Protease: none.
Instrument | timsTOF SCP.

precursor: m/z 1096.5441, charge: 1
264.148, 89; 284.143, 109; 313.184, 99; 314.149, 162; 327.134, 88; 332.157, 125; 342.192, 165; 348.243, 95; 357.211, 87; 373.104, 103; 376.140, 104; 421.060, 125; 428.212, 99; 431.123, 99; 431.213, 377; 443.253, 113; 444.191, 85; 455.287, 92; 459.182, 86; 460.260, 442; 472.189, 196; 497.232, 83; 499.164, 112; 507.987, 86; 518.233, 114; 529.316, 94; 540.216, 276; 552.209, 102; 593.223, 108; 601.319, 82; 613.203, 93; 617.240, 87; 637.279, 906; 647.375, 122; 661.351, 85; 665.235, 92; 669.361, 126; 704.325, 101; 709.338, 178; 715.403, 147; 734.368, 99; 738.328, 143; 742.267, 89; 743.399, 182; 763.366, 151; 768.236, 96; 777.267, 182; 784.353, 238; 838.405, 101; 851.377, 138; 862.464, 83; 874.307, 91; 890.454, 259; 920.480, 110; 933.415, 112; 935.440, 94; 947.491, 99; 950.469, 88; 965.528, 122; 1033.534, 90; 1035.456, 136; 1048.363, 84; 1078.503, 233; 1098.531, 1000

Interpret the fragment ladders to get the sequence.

For precursor m/z 1096.5441 and charge 1+: neutral mass 1095.537 Da.

In the y series, reading runs from the C-terminus and begins at water plus a proton (19.018):
y? 540.216: +521.198 = a gap that this step does not resolve
y? 637.279: +97.063 = P
y? 784.353: +147.074 = F
MH+ exceeds the last y ion by 312.19, corresponding to tentatively R + R

b series, read from the N-terminus, starting from a proton (1.007):
b? 313.184: +312.177 = a gap that this step does not resolve
b? 460.260: +147.076 = F
b? 743.399: +283.139 = possibly P + W
b? 890.454: +147.055 = F
b? 947.491: +57.037 = G
Mass difference, last b ion to MH+ minus H2O: 131.04 = M

From b 743.399, y 540.216 and the neutral mass: 186.06 = W

So far the sequence reads [gap 312.177]FPWFGM, with masses in place of the unread parts.

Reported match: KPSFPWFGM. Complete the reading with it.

Gap 312.177 -> KPS (312.180)
The whole peptide comes to 1095.521 Da, against 1095.537 measured.

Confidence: 99%
Interpreted peaks: 540.22 y(4) | 637.28 y(5) | 784.35 y(6) | 313.18 b(3) | 460.26 b(4) | 743.40 b(6) | 890.45 b(7) | 947.49 b(8) | 715.40 a(6) | 862.46 a(7) | 1078.50 p-H2O | 314.15 int(PSF-H2O) | 332.16 int(PSF) | 431.21 int(FPW) | 518.23 int(SFPW)